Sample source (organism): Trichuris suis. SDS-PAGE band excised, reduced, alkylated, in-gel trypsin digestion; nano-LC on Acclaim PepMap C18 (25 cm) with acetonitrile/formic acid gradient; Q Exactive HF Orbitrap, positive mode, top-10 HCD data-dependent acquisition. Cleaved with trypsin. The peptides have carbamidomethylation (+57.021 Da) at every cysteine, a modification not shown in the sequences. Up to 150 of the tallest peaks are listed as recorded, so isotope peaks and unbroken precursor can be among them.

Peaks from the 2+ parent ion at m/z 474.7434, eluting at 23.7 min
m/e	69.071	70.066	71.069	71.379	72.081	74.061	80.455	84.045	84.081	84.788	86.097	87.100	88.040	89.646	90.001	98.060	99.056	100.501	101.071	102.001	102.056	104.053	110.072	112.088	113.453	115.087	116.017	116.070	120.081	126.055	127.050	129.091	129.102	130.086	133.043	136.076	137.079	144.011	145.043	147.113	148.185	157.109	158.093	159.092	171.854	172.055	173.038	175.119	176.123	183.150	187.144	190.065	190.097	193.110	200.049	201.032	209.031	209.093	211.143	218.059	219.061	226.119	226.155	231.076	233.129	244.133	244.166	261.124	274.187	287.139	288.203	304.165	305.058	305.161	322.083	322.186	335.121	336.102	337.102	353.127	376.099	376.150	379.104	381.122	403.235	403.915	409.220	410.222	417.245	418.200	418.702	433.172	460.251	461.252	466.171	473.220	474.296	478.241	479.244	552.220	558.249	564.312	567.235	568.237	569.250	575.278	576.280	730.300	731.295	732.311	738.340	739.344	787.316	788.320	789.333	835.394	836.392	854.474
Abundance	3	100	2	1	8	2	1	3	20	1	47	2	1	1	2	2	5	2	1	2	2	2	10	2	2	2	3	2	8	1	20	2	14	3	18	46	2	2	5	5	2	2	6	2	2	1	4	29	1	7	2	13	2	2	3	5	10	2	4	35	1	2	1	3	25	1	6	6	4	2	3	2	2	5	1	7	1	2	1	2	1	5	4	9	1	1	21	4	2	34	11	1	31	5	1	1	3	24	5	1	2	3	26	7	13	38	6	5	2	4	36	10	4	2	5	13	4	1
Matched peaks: 70.066: P immonium, 86.097: L/I immonium, 136.076: Y immonium, 575.278: y5, 738.340: y6, 418.200: y7++, 460.251: y4, 175.119: y1, 233.129: internal PY-CO, 835.394: y7, 418.702: y7++ isotope, 739.344: y6 isotope, 72.081: V immonium, 183.150: a2, 261.124: internal PY, 158.093: y1-NH3, 576.280: y5 isotope, 376.150: internal PYD, 461.252: y4 isotope, 211.143: b2, 836.392: y7 isotope, 84.045: E-H2O immonium, 112.088: R-NH3 immonium, 87.100: L/I immonium isotope, 137.079: Y immonium isotope, 102.056: E immonium, 558.249: y5-NH3, 304.165: y2, 71.069: P immonium isotope, 157.109: y1-H2O, 176.123: y1 isotope, 433.172: internal PYDG, 88.040: D immonium
ID: IPYDGVER, probability 99%
Modified residues: none
Elemental formula: C42H65N11O14
Calculated mass: 947.4712 Da
Mass error: +1.1 ppm
Explained intensity: 54%
From protein: Transthyretin-like family protein (M513_09083, A0A085N5H8)
Measured neutral mass: 947.472 Da
Order taken from the database: G5-V6
Likely co-fragmented peptide: CGYCSFR, charge 2, m/z 475.19; its peaks: 218.059: b2, 322.186: y2, 381.122: b3, 409.220: y3, 569.250: y4, 732.311: y5, 789.333: y6